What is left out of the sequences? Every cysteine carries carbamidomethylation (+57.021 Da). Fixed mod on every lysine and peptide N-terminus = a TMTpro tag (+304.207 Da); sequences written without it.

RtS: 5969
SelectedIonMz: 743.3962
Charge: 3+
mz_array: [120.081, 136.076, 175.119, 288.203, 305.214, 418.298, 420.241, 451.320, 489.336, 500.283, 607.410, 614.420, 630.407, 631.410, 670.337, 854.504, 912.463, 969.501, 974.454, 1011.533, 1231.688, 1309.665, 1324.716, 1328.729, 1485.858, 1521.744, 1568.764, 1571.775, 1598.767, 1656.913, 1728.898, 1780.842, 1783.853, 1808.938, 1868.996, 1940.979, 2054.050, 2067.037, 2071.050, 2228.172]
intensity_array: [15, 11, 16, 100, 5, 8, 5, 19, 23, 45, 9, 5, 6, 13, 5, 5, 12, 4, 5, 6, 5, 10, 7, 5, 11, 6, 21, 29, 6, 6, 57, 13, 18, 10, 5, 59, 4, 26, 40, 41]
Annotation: none
Likeliest peptide: no reliable match

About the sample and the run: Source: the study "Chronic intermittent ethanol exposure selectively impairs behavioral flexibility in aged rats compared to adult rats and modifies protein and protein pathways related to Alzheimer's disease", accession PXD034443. The sample is from Rattus norvegicus. Sample conditions: material: hippocampus; time: aged (70 weeks old at start); tmt mix: ethanol gavage and water gavage rats; fraction: 23. Proteins were digested with trypsin. Spectra were acquired on Q Exactive HF.